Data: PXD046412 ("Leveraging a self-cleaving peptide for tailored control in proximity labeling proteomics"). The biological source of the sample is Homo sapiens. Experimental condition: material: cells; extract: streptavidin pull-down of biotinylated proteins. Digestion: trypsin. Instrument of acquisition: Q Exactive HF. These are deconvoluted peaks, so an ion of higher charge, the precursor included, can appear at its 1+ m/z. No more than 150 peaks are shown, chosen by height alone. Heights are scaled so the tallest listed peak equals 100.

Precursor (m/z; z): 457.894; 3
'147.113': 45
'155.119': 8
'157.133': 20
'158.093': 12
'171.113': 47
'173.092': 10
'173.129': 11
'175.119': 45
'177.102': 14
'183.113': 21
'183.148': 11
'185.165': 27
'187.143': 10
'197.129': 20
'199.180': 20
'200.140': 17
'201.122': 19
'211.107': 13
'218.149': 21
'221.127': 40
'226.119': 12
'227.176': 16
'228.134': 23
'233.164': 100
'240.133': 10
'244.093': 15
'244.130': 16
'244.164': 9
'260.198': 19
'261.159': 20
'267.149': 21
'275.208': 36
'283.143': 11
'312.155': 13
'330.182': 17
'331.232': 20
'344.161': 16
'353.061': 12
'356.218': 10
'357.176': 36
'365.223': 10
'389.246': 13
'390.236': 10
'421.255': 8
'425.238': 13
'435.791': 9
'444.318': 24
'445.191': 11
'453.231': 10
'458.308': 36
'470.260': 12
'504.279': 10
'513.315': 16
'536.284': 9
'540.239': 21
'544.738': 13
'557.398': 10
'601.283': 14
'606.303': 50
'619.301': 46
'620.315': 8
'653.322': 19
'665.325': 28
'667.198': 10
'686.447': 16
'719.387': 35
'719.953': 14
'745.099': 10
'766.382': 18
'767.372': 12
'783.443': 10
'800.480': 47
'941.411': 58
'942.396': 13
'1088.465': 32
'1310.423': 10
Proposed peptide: LGLM[+15.9949]NFADEFAK (prob. 0.90)
Mods: oxidation on M4 | Calculated mass: 1370.6540 Da | Backbone bonds with an ion: 5 of 11 | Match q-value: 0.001 | Protein match: CBY1-interacting BAR domain-containing protein 1 (CIBAR1, A1XBS5) | Protein positions: 68-79 | Species: Homo sapiens | Order not fixed by the main ion series: L1-G2, M4-E9
Peak labels: 147.11 y1; 171.11 b2; 183.11 y3++; 200.14 y2-H2O; 201.12 y2-NH3; 218.15 y2; 365.22 y3; 544.74 y9++; 601.28 y10++; 1088.47 y9